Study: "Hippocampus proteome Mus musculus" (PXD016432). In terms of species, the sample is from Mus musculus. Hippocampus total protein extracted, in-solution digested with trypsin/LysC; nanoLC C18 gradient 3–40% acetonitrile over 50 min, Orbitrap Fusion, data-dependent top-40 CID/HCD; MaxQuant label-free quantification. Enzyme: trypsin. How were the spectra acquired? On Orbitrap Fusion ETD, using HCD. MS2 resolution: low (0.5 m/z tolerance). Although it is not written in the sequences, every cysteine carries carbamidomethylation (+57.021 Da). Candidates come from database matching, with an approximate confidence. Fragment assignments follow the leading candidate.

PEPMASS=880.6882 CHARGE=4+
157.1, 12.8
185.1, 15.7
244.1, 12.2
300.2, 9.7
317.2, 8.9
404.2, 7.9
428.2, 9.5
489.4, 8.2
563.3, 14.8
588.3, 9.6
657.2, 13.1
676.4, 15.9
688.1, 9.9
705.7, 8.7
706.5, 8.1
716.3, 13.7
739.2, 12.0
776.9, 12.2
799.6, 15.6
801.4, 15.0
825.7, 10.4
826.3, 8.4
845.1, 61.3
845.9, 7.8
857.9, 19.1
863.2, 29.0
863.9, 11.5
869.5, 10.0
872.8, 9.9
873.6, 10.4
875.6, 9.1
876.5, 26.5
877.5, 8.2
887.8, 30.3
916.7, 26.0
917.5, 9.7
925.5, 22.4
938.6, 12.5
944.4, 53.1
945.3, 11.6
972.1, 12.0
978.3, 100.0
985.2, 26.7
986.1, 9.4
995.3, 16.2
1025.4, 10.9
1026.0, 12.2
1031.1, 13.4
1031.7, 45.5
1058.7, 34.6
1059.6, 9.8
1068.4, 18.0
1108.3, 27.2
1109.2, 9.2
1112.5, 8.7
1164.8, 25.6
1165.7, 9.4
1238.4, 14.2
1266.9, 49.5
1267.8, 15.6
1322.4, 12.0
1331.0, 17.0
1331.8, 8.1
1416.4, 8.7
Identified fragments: 563.3 [y(9)(2+)]; 873.6 [y(17)(2+)]; 1058.7 [y(20)(2+) +FHS]; 826.3 [y(23)(3+) +FLV]; 1266.9 [y(24)(2+) +G]; 1331.0 [y(25)(2+) +Q]; 1416.4 [y(27)(2+) +GL]; 944.4 [y(27)(3+)]; 1031.7 [y(29)(3+) +CT]; 185.1 [b(2) +LA]; 300.2 [b(3) +D]; 428.2 [b(4) +Q]; 588.3 [b(5) +C]; 157.1 [a(2)]; 887.8 [b(16)(2+) or y(25)(3+)]; 978.3 [y(28)(3+) or y(8)]; 1322.4 [b(26)(2+) or y(25)-18(2+)]; 876.5 [p-18(4+)]
Assignment: LADQCTGLQGFLVFHSFGGGTGSGFTSLLM[Oxidation]ERL
Match probability: 0.90
Close rivals: none close
Bond coverage: 11 of 32
Measured neutral mass: 3518.724 Da
Termini: one end was not made by the enzyme